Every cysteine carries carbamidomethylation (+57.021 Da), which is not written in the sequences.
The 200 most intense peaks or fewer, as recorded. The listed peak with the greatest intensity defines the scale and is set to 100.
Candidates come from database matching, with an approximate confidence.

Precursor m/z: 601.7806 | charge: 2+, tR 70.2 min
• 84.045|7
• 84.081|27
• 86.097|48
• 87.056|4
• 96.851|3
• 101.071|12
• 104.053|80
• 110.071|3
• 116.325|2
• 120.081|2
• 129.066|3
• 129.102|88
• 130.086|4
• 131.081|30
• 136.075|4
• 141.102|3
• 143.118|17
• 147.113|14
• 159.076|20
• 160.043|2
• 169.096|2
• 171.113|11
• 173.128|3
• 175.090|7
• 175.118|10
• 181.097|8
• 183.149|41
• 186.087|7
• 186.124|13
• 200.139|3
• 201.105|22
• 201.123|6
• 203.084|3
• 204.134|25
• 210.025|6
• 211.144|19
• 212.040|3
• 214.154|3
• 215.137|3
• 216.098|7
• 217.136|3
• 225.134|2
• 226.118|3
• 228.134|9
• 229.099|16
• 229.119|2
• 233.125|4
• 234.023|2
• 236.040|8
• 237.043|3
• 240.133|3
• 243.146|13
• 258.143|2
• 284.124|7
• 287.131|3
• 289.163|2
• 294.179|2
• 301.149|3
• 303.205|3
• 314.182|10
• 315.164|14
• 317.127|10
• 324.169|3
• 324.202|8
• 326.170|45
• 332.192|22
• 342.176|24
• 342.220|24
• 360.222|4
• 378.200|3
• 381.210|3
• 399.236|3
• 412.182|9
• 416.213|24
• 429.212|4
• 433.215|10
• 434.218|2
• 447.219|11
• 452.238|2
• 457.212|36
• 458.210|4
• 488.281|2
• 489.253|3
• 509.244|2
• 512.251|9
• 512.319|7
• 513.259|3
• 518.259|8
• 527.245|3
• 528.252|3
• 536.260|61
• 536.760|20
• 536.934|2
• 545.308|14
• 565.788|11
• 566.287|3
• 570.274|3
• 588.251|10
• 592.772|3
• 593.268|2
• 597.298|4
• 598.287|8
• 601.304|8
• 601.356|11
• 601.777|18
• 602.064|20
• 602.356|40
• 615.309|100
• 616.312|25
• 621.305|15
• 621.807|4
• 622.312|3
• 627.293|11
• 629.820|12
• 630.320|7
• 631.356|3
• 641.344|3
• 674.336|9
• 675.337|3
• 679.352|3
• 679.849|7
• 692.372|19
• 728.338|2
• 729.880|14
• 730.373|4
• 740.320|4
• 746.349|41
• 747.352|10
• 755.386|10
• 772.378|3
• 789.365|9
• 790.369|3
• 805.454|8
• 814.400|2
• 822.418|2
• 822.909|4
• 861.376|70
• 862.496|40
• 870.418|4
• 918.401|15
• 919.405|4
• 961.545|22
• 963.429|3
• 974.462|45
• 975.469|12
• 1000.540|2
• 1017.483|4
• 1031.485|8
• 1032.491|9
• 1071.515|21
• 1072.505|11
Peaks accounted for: y1+ at 147.113, y2+ at 204.134, y3+ at 332.192, y4+ at 447.219, y5+ at 518.259, y6+ at 615.309, y7+ at 746.349, y8+ at 861.376, y9+ at 974.462, y10+ at 1071.515, y10++ at 536.260, b2+ at 229.099, b4+ at 457.212, b5+ at 588.251, y1-H2O+ at 129.102, y1-NH3+ at 130.086, y2-H2O+ at 186.124, y3-H2O+ at 314.182, y3-NH3+ at 315.164, y4-H2O+ at 429.212, y6-H2O+ at 597.298, y6-NH3+ at 598.287, y7-H2O+ at 728.338, a2+ at 201.105, precursor-H2O++ at 592.772, precursor++ at 601.777, PA-CO internal at 141.102, PA internal at 169.096, PL-CO internal at 183.149, QG internal at 186.087, LD-CO internal at 201.123, PL internal at 211.144, LD internal at 229.119, PAD internal at 284.124, PLD internal at 326.170, PADQ internal at 412.182, immonium Q-NH3 at 84.045, immonium K-NH3 at 84.081, immonium L/I at 86.097, immonium Q at 101.071, immonium M at 104.053, y10++ 13C at 536.760, y6+ 13C at 616.312, y7+ 13C at 747.352, y9+ 13C at 975.469
Putative peptide: MPLDMPADQGK
Reliability: near certain
Alternative assignments: none close
PTMs: none; Molecular formula: C50H83N13O17S2; Monoisotopic mass: 1201.5471 Da; Error: -0.4 ppm; Intensity explained: 57%; From protein: Phosphoserine phosphatase (PA4960, Q9HUK5); Protein positions: 161-171; Taxon: Pseudomonas aeruginosa; Measured neutral mass: 1201.547 Da; Stretches of unproven order: none
Probably co-isolated: GGKVGLFGGAGVGK (2+, m/z 602.35): b3+ at 243.146, y3+ at 303.205, y4+ at 360.222, b5+ at 399.236, y6+ at 488.281, b6+ at 512.319, y8+ at 692.372, y9+ at 805.454, y11+ at 961.545

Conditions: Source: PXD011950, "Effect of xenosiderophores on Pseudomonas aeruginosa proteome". The sample analysed here came from Pseudomonas aeruginosa PAO1. The sample: strain: PAO1; material: cell lysate; medium: iron-starvation medium. Proteolysis: trypsin. The instrument used was Q Exactive.